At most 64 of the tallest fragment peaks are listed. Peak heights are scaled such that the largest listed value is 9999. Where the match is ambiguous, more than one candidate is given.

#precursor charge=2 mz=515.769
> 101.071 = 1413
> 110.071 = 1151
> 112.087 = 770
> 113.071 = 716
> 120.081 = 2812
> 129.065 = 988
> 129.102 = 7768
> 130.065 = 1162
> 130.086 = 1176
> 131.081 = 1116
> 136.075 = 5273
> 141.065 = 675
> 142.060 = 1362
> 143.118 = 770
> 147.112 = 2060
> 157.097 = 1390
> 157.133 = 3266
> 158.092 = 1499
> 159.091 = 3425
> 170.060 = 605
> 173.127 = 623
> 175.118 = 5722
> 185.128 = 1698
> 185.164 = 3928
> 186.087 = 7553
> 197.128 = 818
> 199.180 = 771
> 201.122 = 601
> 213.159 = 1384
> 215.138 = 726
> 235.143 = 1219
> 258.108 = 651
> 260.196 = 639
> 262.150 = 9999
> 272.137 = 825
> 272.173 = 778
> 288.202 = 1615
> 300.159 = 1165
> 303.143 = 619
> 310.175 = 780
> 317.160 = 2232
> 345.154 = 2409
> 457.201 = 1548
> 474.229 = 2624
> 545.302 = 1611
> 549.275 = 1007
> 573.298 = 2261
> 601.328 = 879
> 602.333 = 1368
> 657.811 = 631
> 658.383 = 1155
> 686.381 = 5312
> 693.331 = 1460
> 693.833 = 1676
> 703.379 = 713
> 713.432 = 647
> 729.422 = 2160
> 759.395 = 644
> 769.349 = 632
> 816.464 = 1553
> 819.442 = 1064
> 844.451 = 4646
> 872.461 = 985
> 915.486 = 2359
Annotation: 175.12 is y1, 262.15 is y2, 474.23 is y4, 573.30 is y5, 686.38 is y6, 872.46 is y7, 345.15 is b2, 158.09 is y1-NH3, 457.20 is y4-NH3, 131.08 is a1, 317.16 is a2, 112.09 is immonium R-NH3, 159.09 is immonium W
First choice: (cam)-TWLVPDSR [very likely, 85%] or anything else [long shot, 15%]
Calculated monoisotopic mass: 1029.5243 Da; Bond coverage: 6 of 7; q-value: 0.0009; Protein match: Mucin-5B (MUC5B, Q9HC84); Location: 5249-5256; Organism: Homo sapiens; Neutral mass: 1029.523 Da; Order taken from the database: P5-D6

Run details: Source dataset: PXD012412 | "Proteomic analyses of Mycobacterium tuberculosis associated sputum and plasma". Species in the dataset: Mycobacterium tuberculosis and Homo sapiens. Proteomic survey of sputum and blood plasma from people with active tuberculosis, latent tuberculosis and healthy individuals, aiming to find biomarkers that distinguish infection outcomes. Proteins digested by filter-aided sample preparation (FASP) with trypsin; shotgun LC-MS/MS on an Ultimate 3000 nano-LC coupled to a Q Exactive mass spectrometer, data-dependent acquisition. The sample: extract: FASP tryptic digest. The peptides come from proteins digested with trypsin. Run on Q Exactive, fragmented with HCD.